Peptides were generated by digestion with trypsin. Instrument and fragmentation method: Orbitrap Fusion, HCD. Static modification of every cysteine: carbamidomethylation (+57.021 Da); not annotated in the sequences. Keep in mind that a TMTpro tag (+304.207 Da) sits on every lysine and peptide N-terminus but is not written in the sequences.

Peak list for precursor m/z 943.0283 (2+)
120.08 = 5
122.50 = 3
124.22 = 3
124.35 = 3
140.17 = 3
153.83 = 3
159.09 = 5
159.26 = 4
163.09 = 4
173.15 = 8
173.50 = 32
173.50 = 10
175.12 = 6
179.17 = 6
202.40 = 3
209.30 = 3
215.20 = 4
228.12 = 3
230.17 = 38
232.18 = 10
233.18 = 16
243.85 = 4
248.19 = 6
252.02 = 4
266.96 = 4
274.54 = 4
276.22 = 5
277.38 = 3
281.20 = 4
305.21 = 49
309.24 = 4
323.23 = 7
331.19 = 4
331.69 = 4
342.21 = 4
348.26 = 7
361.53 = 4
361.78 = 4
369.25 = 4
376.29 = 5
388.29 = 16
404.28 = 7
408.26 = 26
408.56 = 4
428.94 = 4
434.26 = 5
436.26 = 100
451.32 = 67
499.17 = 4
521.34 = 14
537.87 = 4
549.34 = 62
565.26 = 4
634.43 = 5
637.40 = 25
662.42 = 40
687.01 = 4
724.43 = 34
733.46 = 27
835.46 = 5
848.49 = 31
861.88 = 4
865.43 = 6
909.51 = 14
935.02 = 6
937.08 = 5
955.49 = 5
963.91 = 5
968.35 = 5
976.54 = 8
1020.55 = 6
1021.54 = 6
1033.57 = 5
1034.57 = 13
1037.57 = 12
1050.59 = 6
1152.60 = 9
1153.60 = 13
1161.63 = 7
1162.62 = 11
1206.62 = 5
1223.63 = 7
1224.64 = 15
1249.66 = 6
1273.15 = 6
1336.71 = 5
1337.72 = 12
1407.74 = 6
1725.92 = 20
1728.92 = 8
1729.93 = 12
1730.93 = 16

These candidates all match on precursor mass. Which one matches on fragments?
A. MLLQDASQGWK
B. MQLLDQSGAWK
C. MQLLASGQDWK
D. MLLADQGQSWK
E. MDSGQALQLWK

MLLADQGQSWK, choice D. Count of matched b and y ions: 9 for A, 4 for B, 3 for C, 16 for D and 3 for E.

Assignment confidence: near certain, 99%
Peak assignments:
- b1+, 436.26
- y1+, 451.32
- b2+, 549.34
- whole tag, 305.21
- b3+, 662.42
- y3+, 724.43
- b5+, 848.49
- b4+, 733.46
- a1+, 408.26
- y2+, 637.40
- y5+, 909.51
- a2+, 521.34
- y6+, 1037.57
- y7+, 1152.60
- b6+, 976.54
- y8+, 1223.63
- b8+, 1161.63
- y6-NH3+ iso1, 1021.54
- y6-NH3+, 1020.55
- a3+, 634.43
- y4-NH3+, 835.46
- b7+, 1033.57
- y9+, 1336.71
- imm. W, 159.09